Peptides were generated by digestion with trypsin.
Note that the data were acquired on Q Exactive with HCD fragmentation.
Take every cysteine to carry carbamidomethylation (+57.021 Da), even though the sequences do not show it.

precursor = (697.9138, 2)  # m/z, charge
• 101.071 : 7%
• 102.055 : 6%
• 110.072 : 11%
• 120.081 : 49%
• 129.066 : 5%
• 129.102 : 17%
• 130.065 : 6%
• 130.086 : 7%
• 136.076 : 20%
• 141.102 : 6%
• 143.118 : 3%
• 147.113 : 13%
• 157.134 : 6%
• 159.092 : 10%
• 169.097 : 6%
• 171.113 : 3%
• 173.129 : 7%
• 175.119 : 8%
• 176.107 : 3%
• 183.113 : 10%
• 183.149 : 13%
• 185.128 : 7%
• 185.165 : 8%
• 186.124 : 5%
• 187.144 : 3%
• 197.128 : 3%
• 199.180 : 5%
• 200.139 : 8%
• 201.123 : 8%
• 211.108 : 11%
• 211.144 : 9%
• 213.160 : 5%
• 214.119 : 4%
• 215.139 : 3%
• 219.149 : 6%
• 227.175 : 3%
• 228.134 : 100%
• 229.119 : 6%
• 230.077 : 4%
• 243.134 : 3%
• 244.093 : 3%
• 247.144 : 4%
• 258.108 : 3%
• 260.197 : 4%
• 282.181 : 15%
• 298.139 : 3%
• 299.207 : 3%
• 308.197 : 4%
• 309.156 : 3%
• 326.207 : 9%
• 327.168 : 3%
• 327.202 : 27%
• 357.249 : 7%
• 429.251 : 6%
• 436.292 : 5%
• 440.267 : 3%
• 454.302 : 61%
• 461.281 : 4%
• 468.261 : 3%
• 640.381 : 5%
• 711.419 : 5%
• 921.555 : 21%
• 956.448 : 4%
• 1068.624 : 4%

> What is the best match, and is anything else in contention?
#1 LNVFPIAWPPLK (near certain, 99%)

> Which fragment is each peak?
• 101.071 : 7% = ?
• 102.055 : 6% = ?
• 110.072 : 11% = ?
• 120.081 : 49% = immonium F
• 129.066 : 5% = ?
• 129.102 : 17% = y1-H2O
• 130.065 : 6% = ?
• 130.086 : 7% = y1-NH3
• 136.076 : 20% = ?
• 141.102 : 6% = ?
• 143.118 : 3% = ?
• 147.113 : 13% = y1
• 157.134 : 6% = int(IA-CO)
• 159.092 : 10% = immonium W
• 169.097 : 6% = ?
• 171.113 : 3% = ?
• 173.129 : 7% = ?
• 175.119 : 8% = ?
• 176.107 : 3% = ?
• 183.113 : 10% = ?
• 183.149 : 13% = int(PI-CO)
• 185.128 : 7% = int(IA)
• 185.165 : 8% = ?
• 186.124 : 5% = int(NV-CO)
• 187.144 : 3% = ?
• 197.128 : 3% = ?
• 199.180 : 5% = ?
• 200.139 : 8% = a2
• 201.123 : 8% = ?
• 211.108 : 11% = b2-NH3
• 211.144 : 9% = int(PI)
• 213.160 : 5% = ?
• 214.119 : 4% = int(NV)
• 215.139 : 3% = ?
• 219.149 : 6% = int(VF-CO)
• 227.175 : 3% = ?
• 228.134 : 100% = b2
• 229.119 : 6% = ?
• 230.077 : 4% = ?
• 243.134 : 3% = ?
• 244.093 : 3% = ?
• 247.144 : 4% = int(VF)
• 258.108 : 3% = ?
• 260.197 : 4% = y2
• 282.181 : 15% = int(PIA)
• 298.139 : 3% = ?
• 299.207 : 3% = a3
• 308.197 : 4% = int(PPL)
• 309.156 : 3% = ?
• 326.207 : 9% = ?
• 327.168 : 3% = ?
• 327.202 : 27% = b3
• 357.249 : 7% = y3
• 429.251 : 6% = int(FPIA)
• 436.292 : 5% = y4-H2O
• 440.267 : 3% = ?
• 454.302 : 61% = y4
• 461.281 : 4% = y8++
• 468.261 : 3% = int(PIAW)
• 640.381 : 5% = y5
• 711.419 : 5% = y6
• 921.555 : 21% = y8
• 956.448 : 4% = ?
• 1068.624 : 4% = y9

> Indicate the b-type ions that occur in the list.
b2 and b3.

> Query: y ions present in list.
y1, y2, y3, y4, y5, y6, y8 and y9.

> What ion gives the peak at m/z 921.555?
You are looking at y8 at m/z 921.555, which corresponds to the last 8 residues (PIAWPPLK), charge 1+.

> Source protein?
Sigma-54 dependent response regulator (flaM, B6EJE0), residues 290 to 301.